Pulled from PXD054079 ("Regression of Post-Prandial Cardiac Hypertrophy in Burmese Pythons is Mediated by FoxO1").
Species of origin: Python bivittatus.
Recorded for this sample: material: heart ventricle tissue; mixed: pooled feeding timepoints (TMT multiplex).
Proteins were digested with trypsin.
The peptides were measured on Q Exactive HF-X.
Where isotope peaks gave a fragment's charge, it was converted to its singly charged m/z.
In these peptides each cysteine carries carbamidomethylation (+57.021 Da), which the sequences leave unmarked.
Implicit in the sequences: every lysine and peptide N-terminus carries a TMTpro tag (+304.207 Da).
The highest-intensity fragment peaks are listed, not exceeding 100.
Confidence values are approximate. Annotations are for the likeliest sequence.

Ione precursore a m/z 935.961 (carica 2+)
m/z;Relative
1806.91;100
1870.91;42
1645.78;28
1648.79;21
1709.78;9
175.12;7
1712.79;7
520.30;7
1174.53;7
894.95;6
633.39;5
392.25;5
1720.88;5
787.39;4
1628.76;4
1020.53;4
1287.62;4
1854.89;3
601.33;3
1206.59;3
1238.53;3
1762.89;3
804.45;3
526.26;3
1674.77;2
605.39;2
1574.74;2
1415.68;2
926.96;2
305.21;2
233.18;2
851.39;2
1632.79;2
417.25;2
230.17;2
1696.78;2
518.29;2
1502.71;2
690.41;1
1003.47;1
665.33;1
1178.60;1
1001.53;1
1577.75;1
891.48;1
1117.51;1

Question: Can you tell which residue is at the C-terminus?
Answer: It is arginine (R).

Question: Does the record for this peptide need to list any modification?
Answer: Yes; oxidation on M10.

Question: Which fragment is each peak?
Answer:
- 1870.91: p
- 175.12: y1
- 520.30: b2
- 1174.53: y11-64
- 633.39: b3
- 392.25: b1
- 787.39: y7-64
- 1020.53: b7
- 1287.62: y12-64
- 601.33: y5-64
- 1206.59: b9
- 1238.53: y11
- 804.45: b5
- 605.39: a3
- 1415.68: y13-64
- 926.96: p-18^2
- 305.21: intact tag
- 851.39: y7
- 417.25: y3
- 518.29: y4
- 690.41: b4
- 1003.47: y9-64
- 665.33: y5
- 1178.60: a9
- 891.48: b6
- 1117.51: y10-64

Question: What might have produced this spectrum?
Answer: SQIGNSEGEM(ox)TLER
Probability: 0.99

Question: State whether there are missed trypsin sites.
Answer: No, none.

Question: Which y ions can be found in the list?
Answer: y1, y3, y4, y5, y7 and y11.